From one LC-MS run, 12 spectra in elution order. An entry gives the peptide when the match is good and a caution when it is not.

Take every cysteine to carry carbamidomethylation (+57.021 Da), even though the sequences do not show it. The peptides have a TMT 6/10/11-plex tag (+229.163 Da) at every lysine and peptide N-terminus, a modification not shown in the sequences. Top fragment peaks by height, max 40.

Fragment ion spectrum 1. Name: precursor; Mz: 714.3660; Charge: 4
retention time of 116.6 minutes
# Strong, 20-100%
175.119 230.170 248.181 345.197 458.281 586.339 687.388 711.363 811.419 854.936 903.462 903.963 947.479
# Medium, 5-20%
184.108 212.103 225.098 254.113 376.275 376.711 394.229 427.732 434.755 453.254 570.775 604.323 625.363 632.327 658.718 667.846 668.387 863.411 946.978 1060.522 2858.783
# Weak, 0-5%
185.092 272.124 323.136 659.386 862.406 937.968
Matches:
1. DIQMTQSPSTLSASVGDRVTITCR via the M+2 peak (40%)
2. DIQMTQTPSSLSASLGDRVTISCR via the M+2 peak (30%)
3. DIQMTQ(deam)SPSTLSASVGDRVTITCR via the M+1 peak (20%)
Measured neutral mass: 2853.435 Da (M+2 peak)
Fragment matches, taking the likeliest candidate: y(1) 175.119, cleaved tag 230.170, int SPS-H2O 254.113, int SPS 272.124, b(1) 345.197, y(7)²⁺ 453.254, b(2) 458.281, b(3) 586.339, y(11)²⁺ 632.327, y(12)²⁺ 667.846, y(13)²⁺ 711.363, y(9)-NH3 1060.522

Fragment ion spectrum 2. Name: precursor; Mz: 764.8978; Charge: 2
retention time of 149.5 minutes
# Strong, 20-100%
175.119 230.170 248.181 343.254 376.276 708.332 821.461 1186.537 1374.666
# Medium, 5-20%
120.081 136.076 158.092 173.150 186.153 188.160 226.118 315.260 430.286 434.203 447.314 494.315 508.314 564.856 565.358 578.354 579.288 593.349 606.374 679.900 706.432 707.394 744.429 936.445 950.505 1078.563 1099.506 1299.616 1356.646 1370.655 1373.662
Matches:
1. ISYIDEQFER (99%)
Elemental formula: C66[13C]4H106N15[15N]O22
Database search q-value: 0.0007
Source protein: Septin-2 (SEPTIN2, Q15019)
Protein's organism: Homo sapiens
Measured neutral mass: 1527.781 Da
Fragment matches: imm. F 120.081, imm. Y 136.076, y(1)-NH3 158.092, y(1) 175.119, cleaved tag 230.170, a(1) 315.260, b(1) 343.254, b(2) 430.286, y(3)-NH3 434.203, a(3) 565.358, y(4) 579.288, b(3) 593.349, b(4) 706.432, y(5) 708.332, b(5) 821.461, y(7) 936.445, b(6) 950.505, b(7) 1078.563, y(8) 1099.506, y(9) 1186.537

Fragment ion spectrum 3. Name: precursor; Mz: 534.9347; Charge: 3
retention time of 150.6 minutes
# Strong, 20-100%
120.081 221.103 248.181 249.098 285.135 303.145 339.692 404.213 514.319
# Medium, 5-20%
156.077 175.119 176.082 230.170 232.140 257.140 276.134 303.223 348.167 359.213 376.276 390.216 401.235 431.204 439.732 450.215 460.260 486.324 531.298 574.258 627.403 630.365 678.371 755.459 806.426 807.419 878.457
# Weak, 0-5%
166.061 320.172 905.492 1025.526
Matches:
1. Q(-nh3)HVTEAFQFHF (70%)
Measured neutral mass: 1601.782 Da
Fragment matches: imm. F 120.081, cleaved tag 230.170, y(2)-H2O 285.135, y(2) 303.145, b(4)²⁺ 339.692, b(5)²⁺ 404.213, b(6)²⁺ 439.732, y(3) 450.215, b(4) 678.371, b(5) 807.419, b(6) 878.457, b(7) 1025.526

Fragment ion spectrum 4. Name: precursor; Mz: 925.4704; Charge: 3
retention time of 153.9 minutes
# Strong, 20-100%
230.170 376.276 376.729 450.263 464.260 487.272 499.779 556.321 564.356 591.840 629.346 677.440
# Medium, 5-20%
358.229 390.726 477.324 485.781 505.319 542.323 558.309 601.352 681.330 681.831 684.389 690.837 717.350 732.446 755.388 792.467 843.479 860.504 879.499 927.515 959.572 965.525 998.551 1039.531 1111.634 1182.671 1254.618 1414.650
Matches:
1. QEPM(ox)LFALAICSQCSDISTK via the M+1 peak (95%)
Elemental formula: C113[13C]8H199N27[15N]2O38S3
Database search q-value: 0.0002
Source protein: RNA-binding protein RO60 (RO60, P10155)
Protein's organism: Homo sapiens
Measured neutral mass: 2773.389 Da (M+1 peak)
Fragment matches: cleaved tag 230.170, b(1) 358.229, y(1) 376.276, y(2) 477.324, b(2) 487.272, y(3) 564.356, y(4) 677.440, y(5) 792.467, y(6) 879.499, b(6)-CH4SO 927.515, b(7)-CH4SO 998.551, y(7) 1039.531, b(8)-CH4SO 1111.634, b(9)-CH4SO 1182.671, y(9) 1254.618, y(10) 1414.650

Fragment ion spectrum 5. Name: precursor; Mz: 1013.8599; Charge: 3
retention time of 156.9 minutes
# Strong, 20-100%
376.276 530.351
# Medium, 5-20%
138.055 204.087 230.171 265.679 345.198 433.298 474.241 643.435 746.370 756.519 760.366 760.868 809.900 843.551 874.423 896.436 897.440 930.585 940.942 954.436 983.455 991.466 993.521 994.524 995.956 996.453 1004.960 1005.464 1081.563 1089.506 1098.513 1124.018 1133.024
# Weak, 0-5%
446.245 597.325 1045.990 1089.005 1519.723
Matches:
1. DEPREVYQGSEVECTVSSLLPGK via the M+2 peak (99%)
Elemental formula: C125[13C]8H215N31[15N]2O45S
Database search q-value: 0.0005
Source protein: Fibronectin type-III domain-containing protein 3A (FNDC3A, Q9Y2H6)
Protein's organism: Homo sapiens
Measured neutral mass: 3038.558 Da (M+2 peak)
Fragment matches: cleaved tag 230.171, y(3)²⁺ 265.679, b(1) 345.198, y(1) 376.276, y(2) 433.298, a(2) 446.245, b(2) 474.241, y(3) 530.351, y(4) 643.435, y(5) 756.519, b(11)²⁺ 760.366, b(11)²⁺+i 760.868, b(12)²⁺ 809.900, y(6) 843.551, b(13)²⁺ 874.423, y(7) 930.585, b(14)²⁺ 954.436, b(15)-H2O²⁺ 995.956, b(15)-NH3²⁺ 996.453, b(15)²⁺ 1004.960, b(15)²⁺+i 1005.464, b(16)-NH3²⁺ 1045.990, b(17)-H2O²⁺ 1089.005, b(17)-NH3²⁺ 1089.506, b(18)-NH3²⁺ 1133.024, b(11) 1519.723

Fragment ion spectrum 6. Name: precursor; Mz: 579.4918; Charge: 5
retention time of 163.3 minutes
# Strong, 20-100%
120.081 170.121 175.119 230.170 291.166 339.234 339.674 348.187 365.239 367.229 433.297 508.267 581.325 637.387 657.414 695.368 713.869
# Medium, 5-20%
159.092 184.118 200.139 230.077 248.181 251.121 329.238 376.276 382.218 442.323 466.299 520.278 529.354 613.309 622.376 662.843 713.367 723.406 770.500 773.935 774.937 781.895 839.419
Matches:
1. HVDNIMFENHTVADRFLDFWR via the M+2 peak (95%)
Elemental formula: C129[13C]4H192N35[15N]O35S
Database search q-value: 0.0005
Source protein: Nuclear protein localization protein 4 homolog (NPLOC4, Q8TAT6)
Protein's organism: Homo sapiens
Measured neutral mass: 2892.423 Da (M+2 peak)
Fragment matches: imm. F 120.081, imm. W 159.092, y(1) 175.119, b(1)²⁺ 184.118, int DN 230.077, cleaved tag 230.170, b(3)²⁺ 291.166, a(1) 339.234, b(4)-NH3²⁺ 339.674, b(4)²⁺ 348.187, b(1) 367.229, b(2) 466.299, y(3) 508.267, y(7)²⁺ 520.278, b(3) 581.325, y(9)²⁺ 613.309, y(10)²⁺ 662.843, b(4) 695.368, y(11)²⁺ 713.367, y(11)²⁺+i 713.869, y(12)²⁺ 781.895

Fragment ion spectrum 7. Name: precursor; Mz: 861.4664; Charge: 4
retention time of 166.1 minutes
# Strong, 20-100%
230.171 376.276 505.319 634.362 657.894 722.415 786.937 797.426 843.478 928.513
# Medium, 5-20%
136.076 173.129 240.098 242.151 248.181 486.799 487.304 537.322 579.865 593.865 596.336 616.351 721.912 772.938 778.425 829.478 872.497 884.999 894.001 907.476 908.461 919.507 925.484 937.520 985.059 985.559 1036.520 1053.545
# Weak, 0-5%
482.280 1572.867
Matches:
1. QKQETLQEEITSLQSSVQQYEEK via the M+2 peak (99%)
Elemental formula: C140[13C]12H249N34[15N]3O52
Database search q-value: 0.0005
Source protein: GRIP and coiled-coil domain-containing protein 2 (GCC2, Q8IWJ2)
Protein's organism: Homo sapiens
Measured neutral mass: 3441.836 Da (M+2 peak)
Fragment matches: imm. Y 136.076, cleaved tag 230.171, int LQ 242.151, y(1) 376.276, b(4)²⁺ 486.799, y(2)-H2O 487.304, y(2) 505.319, b(5)²⁺ 537.322, b(6)²⁺ 593.865, y(3)-H2O 616.351, y(3) 634.362, b(7)²⁺ 657.894, b(8)²⁺ 722.415, b(9)-NH3²⁺ 778.425, b(9)²⁺ 786.937, y(4) 797.426, b(10)²⁺ 843.478, b(11)-H2O²⁺ 884.999, b(11)²⁺ 894.001, y(5)-H2O 907.476, y(5)-NH3 908.461, y(5) 925.484, b(12)-H2O²⁺ 928.513, b(12)²⁺ 937.520, b(13)-H2O²⁺ 985.059, b(13)-H2O²⁺+i 985.559, y(6)-NH3 1036.520, y(6) 1053.545, b(9) 1572.867

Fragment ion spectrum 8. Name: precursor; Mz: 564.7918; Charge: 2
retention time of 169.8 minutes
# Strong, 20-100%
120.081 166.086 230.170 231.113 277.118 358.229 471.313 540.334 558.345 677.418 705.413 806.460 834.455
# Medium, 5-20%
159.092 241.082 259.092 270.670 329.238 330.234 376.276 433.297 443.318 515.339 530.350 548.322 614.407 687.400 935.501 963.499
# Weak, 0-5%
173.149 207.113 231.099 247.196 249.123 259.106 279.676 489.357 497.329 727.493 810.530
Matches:
1. QLSFEEF (99%)
Elemental formula: C50[13C]4H78N9[15N]O16
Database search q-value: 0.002
Source protein: Protein S100-A9 (S100A9, P06702)
Protein's organism: Homo sapiens
Measured neutral mass: 1127.569 Da
Fragment matches: imm. F 120.081, y(1) 166.086, cleaved tag 230.170, int EE-CO 231.099, int EE-H2O 241.082, int EE 259.092, y(2)-H2O 277.118, a(1) 330.234, b(1) 358.229, a(2) 443.318, b(2) 471.313, a(3) 530.350, b(3)-H2O 540.334, b(3) 558.345, a(4) 677.418, b(4)-H2O 687.400, b(4) 705.413, a(5) 806.460, b(5) 834.455, a(6) 935.501, b(6) 963.499

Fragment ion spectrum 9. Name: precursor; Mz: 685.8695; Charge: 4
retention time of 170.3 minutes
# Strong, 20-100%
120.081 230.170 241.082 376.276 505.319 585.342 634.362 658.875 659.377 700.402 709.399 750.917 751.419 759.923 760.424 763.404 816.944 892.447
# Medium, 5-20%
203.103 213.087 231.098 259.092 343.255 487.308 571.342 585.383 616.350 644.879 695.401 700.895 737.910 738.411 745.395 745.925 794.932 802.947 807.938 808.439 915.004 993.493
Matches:
1. LLEDRIAEFTTNLTEEEEK via the M+2 peak (99%)
Elemental formula: C114[13C]8H198N26[15N]2O42
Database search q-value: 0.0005
Source protein: Myosin-9 (MYH9, P35579)
Protein's organism: Homo sapiens
Measured neutral mass: 2739.449 Da (M+2 peak)
Fragment matches: imm. F 120.081, int TT 203.103, int TE-H2O 213.087, cleaved tag 230.170, int TE 231.098, int EE-H2O 241.082, int EE 259.092, b(1) 343.255, y(1) 376.276, y(2)-H2O 487.308, y(2) 505.319, b(8)²⁺ 585.342, b(3) 585.383, y(3)-H2O 616.350, y(3) 634.362, b(9)²⁺ 658.875, b(9)²⁺+i 659.377, b(4) 700.402, b(10)²⁺ 709.399, y(4)-H2O 745.395, b(11)-H2O²⁺ 750.917, b(11)-H2O²⁺+i 751.419, b(11)²⁺ 759.923, b(11)²⁺+i 760.424, y(4) 763.404, b(12)-H2O²⁺ 807.938, b(12)-H2O²⁺+i 808.439, b(12)²⁺ 816.944, y(5) 892.447, b(14)-H2O²⁺ 915.004, y(6) 993.493

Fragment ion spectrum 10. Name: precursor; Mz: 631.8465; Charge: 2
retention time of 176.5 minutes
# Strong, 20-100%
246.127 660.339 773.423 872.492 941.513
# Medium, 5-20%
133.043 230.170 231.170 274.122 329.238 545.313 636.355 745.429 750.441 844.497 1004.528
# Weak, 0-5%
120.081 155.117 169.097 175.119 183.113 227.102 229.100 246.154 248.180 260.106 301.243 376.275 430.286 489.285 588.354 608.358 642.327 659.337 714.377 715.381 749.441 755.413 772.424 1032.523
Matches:
1. VTDDLVCLV (99%)
Elemental formula: C52[13C]4H96N11[15N]O18S
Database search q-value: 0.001
Source protein: Signal recognition particle 9 kDa protein (SRP9, P49458)
Protein's organism: Homo sapiens
Measured neutral mass: 1261.678 Da
Fragment matches: imm. C(cam) 133.043, cleaved tag 230.170, y(2) 231.170, int CL-CO 246.127, int VC 260.106, int CL 274.122, a(1) 301.243, b(1) 329.238, b(2) 430.286, b(3) 545.313, b(4)-H2O 642.327, b(4) 660.339, a(5) 745.429, b(5)-H2O 755.413, b(5) 773.423, a(6) 844.497, b(6) 872.492, a(7) 1004.528, b(7) 1032.523

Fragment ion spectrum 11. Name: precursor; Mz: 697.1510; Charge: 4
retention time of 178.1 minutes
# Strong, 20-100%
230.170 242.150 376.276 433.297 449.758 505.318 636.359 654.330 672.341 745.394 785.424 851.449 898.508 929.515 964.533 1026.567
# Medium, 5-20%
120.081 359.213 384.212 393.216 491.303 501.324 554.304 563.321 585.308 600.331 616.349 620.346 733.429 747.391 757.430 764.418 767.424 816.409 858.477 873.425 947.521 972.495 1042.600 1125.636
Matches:
1. NNAASEGVLASFFNSLLSKK via the M+1 peak (75%)
Measured neutral mass: 2784.575 Da (M+1 peak)
Fragment matches: imm. F 120.081, cleaved tag 230.170, y(1) 376.276, b(4) 600.331, b(6) 816.409, b(7) 873.425, b(8) 972.495

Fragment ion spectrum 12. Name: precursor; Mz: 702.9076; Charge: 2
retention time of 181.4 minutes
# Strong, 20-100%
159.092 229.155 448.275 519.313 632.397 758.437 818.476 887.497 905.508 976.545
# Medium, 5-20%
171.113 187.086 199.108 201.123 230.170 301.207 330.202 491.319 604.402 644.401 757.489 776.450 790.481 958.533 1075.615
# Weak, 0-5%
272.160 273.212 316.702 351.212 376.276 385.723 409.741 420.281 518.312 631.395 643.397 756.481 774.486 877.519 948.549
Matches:
1. AFALWSAVTPL (99%)
Elemental formula: C66[13C]4H106N13[15N]O16
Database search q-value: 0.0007
Source protein: Matrix metalloproteinase-9 (MMP9, P14780)
Protein's organism: Homo sapiens
Measured neutral mass: 1403.801 Da
Fragment matches: imm. W 159.092, int AV 171.113, int TP 199.108, int VT 201.123, y(2) 229.155, cleaved tag 230.170, int AVT 272.160, a(1) 273.212, b(1) 301.207, y(3) 330.202, a(2) 420.281, b(2) 448.275, a(3) 491.319, b(3) 519.313, a(4) 604.402, b(4) 632.397, a(5) 790.481, b(5) 818.476, a(6) 877.519, b(6)-H2O 887.497, b(6) 905.508, a(7) 948.549, b(7)-H2O 958.533, b(7) 976.545, b(8) 1075.615

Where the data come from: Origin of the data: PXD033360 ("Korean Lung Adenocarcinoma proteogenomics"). The sample under study is from Homo sapiens. Conditions of this sample: material: lung tissue; clinical group: never-smoker lung adenocarcinoma without EGFR or ALK alteration; extract: tryptic peptides, high-pH reversed-phase fraction, global proteome; fraction: 7. enzyme=trypsin. Acquired on Q Exactive with HCD.